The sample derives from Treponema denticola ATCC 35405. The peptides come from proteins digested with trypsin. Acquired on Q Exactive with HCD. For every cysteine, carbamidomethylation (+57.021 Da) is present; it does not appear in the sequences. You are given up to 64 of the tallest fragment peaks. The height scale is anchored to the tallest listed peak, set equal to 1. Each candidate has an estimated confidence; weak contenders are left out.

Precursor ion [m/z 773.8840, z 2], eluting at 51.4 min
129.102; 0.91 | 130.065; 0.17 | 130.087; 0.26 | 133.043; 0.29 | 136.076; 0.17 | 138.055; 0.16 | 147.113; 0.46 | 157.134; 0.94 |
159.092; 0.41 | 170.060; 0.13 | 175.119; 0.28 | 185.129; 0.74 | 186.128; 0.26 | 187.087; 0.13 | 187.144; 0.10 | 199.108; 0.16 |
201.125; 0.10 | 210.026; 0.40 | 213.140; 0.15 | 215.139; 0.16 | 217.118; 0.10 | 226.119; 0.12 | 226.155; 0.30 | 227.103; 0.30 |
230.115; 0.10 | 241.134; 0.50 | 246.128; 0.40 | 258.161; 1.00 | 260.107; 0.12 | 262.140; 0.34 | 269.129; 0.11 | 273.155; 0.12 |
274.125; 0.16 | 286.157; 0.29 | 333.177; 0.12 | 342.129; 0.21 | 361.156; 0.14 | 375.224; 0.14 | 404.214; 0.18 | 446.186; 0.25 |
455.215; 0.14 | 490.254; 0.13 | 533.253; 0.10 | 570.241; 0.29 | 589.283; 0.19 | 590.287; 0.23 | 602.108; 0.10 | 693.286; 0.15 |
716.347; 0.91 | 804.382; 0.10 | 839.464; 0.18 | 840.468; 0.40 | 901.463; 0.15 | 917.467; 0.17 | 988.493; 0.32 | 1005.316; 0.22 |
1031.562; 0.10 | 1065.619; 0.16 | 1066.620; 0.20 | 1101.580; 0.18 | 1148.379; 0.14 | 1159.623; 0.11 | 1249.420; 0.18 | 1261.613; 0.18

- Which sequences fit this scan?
  WVCLSGKPEDLDK
Confidence: confident

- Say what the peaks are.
  y1-H2O = 129.10 | y1-NH3 = 130.09 | Imm-C(cam) = 133.04 | y1 = 147.11 | Imm-W = 159.09 | a2 = 258.16 | y2 = 262.14 | int SGK = 273.16 | b2 = 286.16 | int PED = 342.13 | int CLS = 361.16 | y3 = 375.22 | b3 = 446.19 | int PEDL = 455.22 | y4 = 490.25 | int PEDLD = 570.24 | y6 = 716.35 | y8 = 901.46 | y9 = 988.49 | y10 = 1101.58 | y11 = 1261.61

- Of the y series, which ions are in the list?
  y1, y2, y3, y4, y6, y8, y9, y10 and y11.